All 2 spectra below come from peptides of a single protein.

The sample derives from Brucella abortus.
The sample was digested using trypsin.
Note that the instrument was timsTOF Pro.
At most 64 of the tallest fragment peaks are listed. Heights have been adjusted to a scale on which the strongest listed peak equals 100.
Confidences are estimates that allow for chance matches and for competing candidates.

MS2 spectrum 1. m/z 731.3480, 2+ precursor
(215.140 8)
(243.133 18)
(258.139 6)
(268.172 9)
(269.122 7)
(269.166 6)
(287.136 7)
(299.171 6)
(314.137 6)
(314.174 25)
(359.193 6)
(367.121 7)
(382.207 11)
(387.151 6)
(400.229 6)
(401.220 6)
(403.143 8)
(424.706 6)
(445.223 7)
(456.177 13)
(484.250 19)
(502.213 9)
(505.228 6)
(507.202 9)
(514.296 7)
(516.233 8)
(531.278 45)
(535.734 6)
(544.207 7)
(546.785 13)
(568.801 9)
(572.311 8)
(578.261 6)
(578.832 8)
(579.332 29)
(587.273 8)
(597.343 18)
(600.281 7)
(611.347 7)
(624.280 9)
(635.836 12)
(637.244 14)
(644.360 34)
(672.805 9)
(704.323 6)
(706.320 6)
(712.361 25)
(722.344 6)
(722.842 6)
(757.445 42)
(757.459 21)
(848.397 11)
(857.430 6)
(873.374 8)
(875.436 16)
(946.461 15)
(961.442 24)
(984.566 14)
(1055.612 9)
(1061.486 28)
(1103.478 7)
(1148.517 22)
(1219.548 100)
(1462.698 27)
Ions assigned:
mz,ion
484.250,y(5)
597.343,y(6)
712.361,y(7)
875.436,y(8)
946.461,y(9)
1061.486,y(10)
1148.517,y(11)
1219.548,y(12)
243.133,b(2)
314.174,b(3)
516.233,b(5)
587.273,b(6)
672.805,b(13)^2
579.332,y(6)-H2O
857.430,y(8)-H2O
215.140,a(2)
722.344,precursor-H2O^2
722.842,precursor-NH3^2
403.143,EASD internal
Match: IEASDAYDLHGTAV [very high, 99%]

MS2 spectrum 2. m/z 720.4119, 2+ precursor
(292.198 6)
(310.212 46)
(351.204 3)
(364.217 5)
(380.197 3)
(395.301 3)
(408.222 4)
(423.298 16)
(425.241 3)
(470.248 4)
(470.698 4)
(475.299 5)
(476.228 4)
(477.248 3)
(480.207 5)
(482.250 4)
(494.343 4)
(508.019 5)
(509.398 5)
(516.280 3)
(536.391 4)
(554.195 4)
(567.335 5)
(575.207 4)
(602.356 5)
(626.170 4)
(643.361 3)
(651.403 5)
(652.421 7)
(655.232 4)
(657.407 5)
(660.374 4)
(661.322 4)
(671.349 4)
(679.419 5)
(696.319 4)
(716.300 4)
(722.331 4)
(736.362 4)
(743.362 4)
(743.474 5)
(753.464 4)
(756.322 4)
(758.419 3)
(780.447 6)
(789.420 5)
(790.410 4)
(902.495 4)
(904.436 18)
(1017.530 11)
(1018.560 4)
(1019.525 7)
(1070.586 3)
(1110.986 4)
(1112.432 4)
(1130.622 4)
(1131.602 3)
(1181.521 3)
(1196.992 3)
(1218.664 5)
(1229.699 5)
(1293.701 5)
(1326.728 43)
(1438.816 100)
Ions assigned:
mz,ion
660.374,y(7)
789.420,y(8)
904.436,y(9)
1017.530,y(10)
1130.622,y(11)
1326.728,y(13)
310.212,b(3)
423.298,b(4)
536.391,b(5)
651.403,b(6)
780.447,b(7)
1293.701,b(13)
292.198,b(3)-H2O
1218.664,b(12)-H2O
395.301,a(4)
Match: LPVIIDEANGTIGK [very high, 99%]

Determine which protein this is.
Ribosomal protein uS12 methylthiotransferase RimO (rimO, Q577W6).

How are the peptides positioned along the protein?
LPVIIDEANGTIGK (379-392), IEASDAYDLHGTAV (424-437).

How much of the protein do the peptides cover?
The sequence coverage is 28 of 437 residues, equal to 6%.